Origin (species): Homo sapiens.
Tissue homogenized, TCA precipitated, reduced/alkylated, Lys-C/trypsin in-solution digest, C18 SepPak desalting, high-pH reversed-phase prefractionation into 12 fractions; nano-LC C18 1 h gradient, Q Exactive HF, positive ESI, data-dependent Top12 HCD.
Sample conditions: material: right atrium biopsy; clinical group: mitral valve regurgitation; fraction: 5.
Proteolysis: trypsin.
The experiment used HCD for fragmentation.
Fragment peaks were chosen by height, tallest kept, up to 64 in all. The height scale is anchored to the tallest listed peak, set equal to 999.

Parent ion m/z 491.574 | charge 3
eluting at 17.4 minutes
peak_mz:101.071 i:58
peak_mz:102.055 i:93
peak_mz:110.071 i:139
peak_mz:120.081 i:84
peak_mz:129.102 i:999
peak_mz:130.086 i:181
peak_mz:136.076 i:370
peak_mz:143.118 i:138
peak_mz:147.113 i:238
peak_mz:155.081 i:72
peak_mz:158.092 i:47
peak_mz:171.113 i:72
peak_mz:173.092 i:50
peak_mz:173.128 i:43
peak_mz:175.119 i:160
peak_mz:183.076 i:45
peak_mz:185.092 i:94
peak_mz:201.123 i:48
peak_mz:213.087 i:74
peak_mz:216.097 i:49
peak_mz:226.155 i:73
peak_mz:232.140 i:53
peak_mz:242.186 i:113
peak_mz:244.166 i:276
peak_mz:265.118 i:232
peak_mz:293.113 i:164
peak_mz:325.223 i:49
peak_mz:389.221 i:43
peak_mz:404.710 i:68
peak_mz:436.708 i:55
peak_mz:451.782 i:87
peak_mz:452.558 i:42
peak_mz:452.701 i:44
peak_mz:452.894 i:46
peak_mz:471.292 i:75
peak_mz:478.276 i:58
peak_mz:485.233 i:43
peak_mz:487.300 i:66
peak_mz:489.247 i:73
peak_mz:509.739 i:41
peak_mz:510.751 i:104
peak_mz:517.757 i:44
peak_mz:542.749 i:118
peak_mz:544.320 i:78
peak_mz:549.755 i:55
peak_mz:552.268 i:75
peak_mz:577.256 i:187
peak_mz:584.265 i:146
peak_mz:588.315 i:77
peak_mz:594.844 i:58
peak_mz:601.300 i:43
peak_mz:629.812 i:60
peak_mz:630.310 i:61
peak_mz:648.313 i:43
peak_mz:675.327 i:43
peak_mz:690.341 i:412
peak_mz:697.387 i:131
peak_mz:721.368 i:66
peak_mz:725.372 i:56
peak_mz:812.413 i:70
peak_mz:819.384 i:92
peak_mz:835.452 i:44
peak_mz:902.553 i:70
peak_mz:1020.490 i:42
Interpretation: LKM[+15.9949]PDM[+15.9949]HVNMPK
Reliability: secure
Runners-up: none
Mods: oxidation on M3 and oxidation on M6
Theoretical neutral mass: 1471.6986 Da
Intensity explained: 40%
Cleavages seen: 9 of 11
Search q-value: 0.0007
From protein: Neuroblast differentiation-associated protein AHNAK (AHNAK, Q09666)
Residues: 3281-3292
Precursor neutral mass: 1471.700 Da
Assignments: 110.071 is imm. H; 129.102 is y1-H2O; 130.086 is y1-NH3; 147.113 is y1; 226.155 is y2-H2O; 242.186 is b2; 244.166 is y2; 325.223 is b3-CH4SO; 389.221 is b3; 404.710 is y7-CH4SO++; 436.708 is y7++; 489.247 is y4; 510.751 is y9-CH4SO++; 542.749 is y9++; 549.755 is b9++; 588.315 is y5; 601.300 is b5; 725.372 is y6; 1020.490 is y9-CH4SO